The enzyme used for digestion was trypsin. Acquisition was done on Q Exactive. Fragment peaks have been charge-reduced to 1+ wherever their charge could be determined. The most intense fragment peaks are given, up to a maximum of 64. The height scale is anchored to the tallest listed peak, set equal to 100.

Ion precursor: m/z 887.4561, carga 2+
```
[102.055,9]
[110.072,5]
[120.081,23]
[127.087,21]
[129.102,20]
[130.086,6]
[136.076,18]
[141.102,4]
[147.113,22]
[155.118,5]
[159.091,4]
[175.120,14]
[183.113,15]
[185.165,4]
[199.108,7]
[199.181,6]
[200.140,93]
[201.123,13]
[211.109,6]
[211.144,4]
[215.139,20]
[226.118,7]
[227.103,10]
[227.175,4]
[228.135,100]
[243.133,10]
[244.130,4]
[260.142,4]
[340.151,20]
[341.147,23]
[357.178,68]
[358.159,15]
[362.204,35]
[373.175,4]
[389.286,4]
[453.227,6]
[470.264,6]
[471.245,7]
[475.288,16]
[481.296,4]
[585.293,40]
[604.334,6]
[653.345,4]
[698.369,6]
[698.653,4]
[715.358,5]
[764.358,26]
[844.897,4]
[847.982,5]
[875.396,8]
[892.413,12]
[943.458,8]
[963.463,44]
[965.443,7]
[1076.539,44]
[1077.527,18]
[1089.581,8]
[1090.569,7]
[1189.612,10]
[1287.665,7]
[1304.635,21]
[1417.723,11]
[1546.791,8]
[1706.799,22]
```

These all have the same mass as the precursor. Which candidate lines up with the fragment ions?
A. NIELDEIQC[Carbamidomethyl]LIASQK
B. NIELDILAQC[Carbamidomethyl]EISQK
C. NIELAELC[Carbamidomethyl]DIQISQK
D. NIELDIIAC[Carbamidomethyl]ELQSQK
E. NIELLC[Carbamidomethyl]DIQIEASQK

NIELDILAQC[Carbamidomethyl]EISQK, choice B.

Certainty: 99%
Annotation: y1 147.113, y3 362.204, y4 475.288, y5 604.334, y6 764.358, y7 892.413, y8 963.463, y9 1076.539, y10 1189.612, y11 1304.635, y12 1417.723, y13 1546.791, b2 228.135, b3 357.178, b4 470.264, b5 585.293, b6 698.369, y1-H2O 129.102, y1-NH3 130.086, y7-NH3 875.396, b2-NH3 211.109, b3-NH3 340.151, b4-NH3 453.227, a2 200.140, int(IS-H2O) 183.113, int(IL-CO) 199.181, int(IS) 201.123, int(IE-CO) 215.139, int(IL) 227.175, int(IE) 243.133, int(ELD) 358.159, int(IELD) 471.245, immonium E 102.055